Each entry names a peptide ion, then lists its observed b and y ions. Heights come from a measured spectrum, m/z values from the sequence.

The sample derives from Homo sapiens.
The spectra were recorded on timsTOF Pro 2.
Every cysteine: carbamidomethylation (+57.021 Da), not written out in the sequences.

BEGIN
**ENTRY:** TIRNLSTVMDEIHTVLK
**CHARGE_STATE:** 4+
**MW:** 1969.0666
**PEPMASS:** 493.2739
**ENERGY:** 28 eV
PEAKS
[215.139,35] <b2+>
[260.197,97] <y2+>
[371.240,39] <b3+>
[460.313,48] <y4+>
[477.766,100] <y8++>
[485.283,52] <b4+>
[543.287,64] <y9++>
[597.372,55] <y5+>
[598.367,39] <b5+>
[643.345,41] <y11++>
[685.399,32] <b6+>
[710.456,35] <y6+>
[743.403,37] <y13++>
[786.447,46] <b7+>
[839.499,31] <y7+>
[885.515,27] <b8+>
[954.525,4] <y8+>
[1085.566,5] <y9+>
END

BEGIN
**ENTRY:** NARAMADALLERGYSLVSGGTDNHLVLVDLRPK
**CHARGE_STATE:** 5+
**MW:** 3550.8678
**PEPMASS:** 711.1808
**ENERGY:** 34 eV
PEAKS
[244.166,16] <y2+>
[364.227,15] <y6++>
[365.669,14] <b7++>
[400.267,8] <y3+>
[401.187,2] <b8++>
[413.226,12] <b4+>
[420.769,12] <y7++>
[457.729,1] <b9++>
[513.351,41] <y4+>
[514.271,12] <b10++>
[544.266,8] <b5+>
[595.374,13] <y10++>
[615.303,9] <b6+>
[628.378,31] <y5+>
[652.396,10] <y11++>
[656.843,7] <b12++>
[685.354,13] <b13++>
[709.909,10] <y12++>
[727.446,10] <y6+>
[730.330,11] <b7+>
[760.433,15] <y13++>
[766.886,13] <b14++>
[788.944,20] <y14++>
[801.367,24] <b8+>
[810.402,35] <b15++>
[817.455,34] <y15++>
[840.530,36] <y7+>
[860.971,75] <y16++>
[866.944,100] <b16++>
[910.505,22] <y17++>
[914.451,7] <b9+>
[916.478,16] <b17++>
[939.599,31] <y8+>
[959.994,24] <b18++>
[988.505,8] <b19++>
[1010.563,13] <y19++>
[1017.015,5] <b20++>
[1027.535,7] <b10+>
[1052.683,10] <y9+>
[1120.605,6] <y21++>
[1156.578,7] <b11+>
[1189.742,5] <y10+>
[1263.177,3] <y23++>
[1303.784,5] <y11+>
[1418.811,5] <y12+>
END

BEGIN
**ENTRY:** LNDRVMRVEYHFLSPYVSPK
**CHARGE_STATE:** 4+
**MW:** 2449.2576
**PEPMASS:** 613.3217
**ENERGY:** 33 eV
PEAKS
[244.166,60] <y2+>
[331.198,54] <y3+>
[343.161,20] <b3+>
[345.695,81] <y6++>
[389.211,75] <y7++>
[430.266,20] <y4+>
[492.774,55] <b8++>
[519.287,63] <y9++>
[557.295,83] <b9++>
[593.329,71] <y5+>
[638.827,69] <b10++>
[690.382,60] <y6+>
[707.356,61] <b11++>
[729.371,53] <b6+>
[777.414,100] <y7+>
[783.404,59] <y13++>
[837.433,7] <b13++>
[880.949,59] <b14++>
[890.498,39] <y8+>
[929.475,36] <b15++>
[1037.567,25] <y9+>
END

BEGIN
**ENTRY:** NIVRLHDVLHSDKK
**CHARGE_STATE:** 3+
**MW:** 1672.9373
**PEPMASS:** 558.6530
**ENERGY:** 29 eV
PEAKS
[275.208,48] <y2+>
[307.666,48] <y5++>
[367.227,52] <b6++>
[390.235,25] <y3+>
[413.743,43] <y7++>
[424.741,100] <b7++>
[471.256,45] <y8++>
[474.275,37] <b8++>
[477.267,28] <y4+>
[483.304,26] <b4+>
[530.817,42] <b9++>
[596.328,18] <y10++>
[596.388,42] <b5+>
[599.346,65] <b10++>
[614.326,43] <y5+>
[642.862,38] <b11++>
[674.378,31] <y11++>
[700.376,52] <b12++>
[723.912,67] <y12++>
[727.410,29] <y6+>
[733.447,30] <b6+>
[764.423,35] <b13++>
[780.454,42] <y13++>
[826.478,31] <y7+>
[848.474,12] <b7+>
[941.505,23] <y8+>
[947.542,28] <b8+>
[1060.626,38] <b9+>
[1191.648,24] <y10+>
[1197.685,24] <b10+>
END

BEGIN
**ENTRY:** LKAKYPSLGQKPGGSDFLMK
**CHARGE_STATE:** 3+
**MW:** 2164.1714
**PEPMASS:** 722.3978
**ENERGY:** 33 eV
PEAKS
[441.318,28] <b4+>
[476.234,99] <y9++>
[538.306,80] <y4+>
[607.866,100] <b11++>
[732.879,24] <y14++>
[781.406,77] <y15++>
[814.444,72] <b16++>
[862.937,62] <y16++>
[926.985,85] <y17++>
[951.460,72] <y9+>
[962.503,86] <y18++>
[1086.631,47] <b10+>
END

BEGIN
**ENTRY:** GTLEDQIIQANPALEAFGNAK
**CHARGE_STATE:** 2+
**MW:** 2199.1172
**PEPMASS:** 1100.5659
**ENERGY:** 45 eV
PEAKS
[218.150,74] <y2+>
[389.214,48] <y4+>
[536.283,65] <y5+>
[607.320,44] <y6+>
[644.289,49] <b6+>
[736.362,91] <y7+>
[757.373,33] <b7+>
[849.446,30] <y8+>
[870.457,38] <b8+>
[998.515,48] <b9+>
[1017.536,100] <y10+>
[1069.552,65] <b10+>
[1131.579,83] <y11+>
[1183.595,42] <b11+>
[1330.675,36] <y13+>
[1443.759,46] <y14+>
END